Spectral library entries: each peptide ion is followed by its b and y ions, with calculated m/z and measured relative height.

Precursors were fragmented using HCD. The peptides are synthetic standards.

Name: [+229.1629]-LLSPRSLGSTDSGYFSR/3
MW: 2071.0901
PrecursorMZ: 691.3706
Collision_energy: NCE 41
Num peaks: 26
175.119 909 y1
262.151 120 y2
343.254 609 b1
398.766 120 b5++
409.219 80 y3
456.338 380 b2
527.335 30 b8++
543.370 669 b3
570.851 90 b9++
572.283 70 y4
621.374 150 b10++
629.304 160 y5
678.888 539 b11++
716.336 999 y6
722.404 170 b12++
750.915 440 b13++
765.371 80 y14++
831.363 180 y7
832.446 50 b14++
865.429 60 y16++
932.411 100 y8
949.497 120 b16++
1019.443 100 y9
1076.464 340 y10
1189.548 130 y11
1276.580 140 y12

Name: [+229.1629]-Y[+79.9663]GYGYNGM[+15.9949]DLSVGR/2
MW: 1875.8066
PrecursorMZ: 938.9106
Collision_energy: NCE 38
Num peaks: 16
175.119 240 y1
232.140 170 y2
331.209 130 y3
418.241 170 y4
473.200 250 b1
530.221 170 b2
531.325 999 y5
646.352 110 y6
693.285 190 b3
750.306 200 b4
850.409 40 y8
913.369 190 b5
1027.412 180 b6
1084.434 90 b7
1184.536 50 y11
1346.496 30 b9

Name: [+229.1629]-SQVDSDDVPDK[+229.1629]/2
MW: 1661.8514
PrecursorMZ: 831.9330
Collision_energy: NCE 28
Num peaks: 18
317.202 106 b1
376.276 999 y1
445.261 153 b2
491.303 35 y2
544.329 141 b3
588.355 588 y3
659.356 447 b4
687.424 540 y4
746.388 35 b5
802.451 188 y5
861.415 200 b6
917.478 24 y6
976.442 364 b7
1004.510 153 y7
1075.510 176 b8
1119.537 59 y8
1218.605 24 y9
1287.590 141 b10

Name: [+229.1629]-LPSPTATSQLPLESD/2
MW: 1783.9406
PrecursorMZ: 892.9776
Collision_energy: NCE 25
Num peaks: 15
134.045 40 y1
221.077 20 y2
343.254 70 b1
350.119 70 y3
463.203 20 y4
527.339 80 b3
560.256 999 y5
673.340 150 y6
725.440 40 b5
796.477 90 b6
897.524 100 b7
984.556 50 b8
1112.615 250 b9
1225.699 829 b10
1435.836 40 b12

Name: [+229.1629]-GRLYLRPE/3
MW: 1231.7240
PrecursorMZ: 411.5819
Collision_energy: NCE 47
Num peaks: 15
148.060 40 y1
222.150 579 b2++
245.113 999 y2
278.692 130 b3++
287.192 310 b1
360.224 200 b4++
401.214 160 y3
416.766 50 b5++
443.293 40 b2
514.298 430 y4
556.377 20 b3
677.362 220 y5
719.440 50 b4
790.446 90 y6
832.524 20 b5

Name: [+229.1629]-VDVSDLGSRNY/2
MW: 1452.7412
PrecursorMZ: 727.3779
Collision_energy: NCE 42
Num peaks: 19
182.081 40 y1
296.124 50 y2
329.239 180 b1
444.266 649 b2
452.225 40 y3
539.257 30 y4
543.334 150 b3
579.819 50 b9++
596.279 60 y5
630.366 120 b4
709.363 739 y6
745.393 999 b5
824.390 40 y7
858.477 100 b6
911.422 70 y8
915.498 140 b7
1002.531 60 b8
1010.490 280 y9
1125.517 100 y10

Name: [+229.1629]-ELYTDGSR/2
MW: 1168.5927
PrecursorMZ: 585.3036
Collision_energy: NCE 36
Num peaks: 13
175.119 180 y1
319.172 999 y3
359.213 240 b1
434.199 30 y4
472.297 190 b2
535.247 30 y5
635.360 180 b3
698.310 70 y6
736.408 90 b4
811.394 150 y7
851.435 539 b5
908.456 90 b6
995.488 70 b7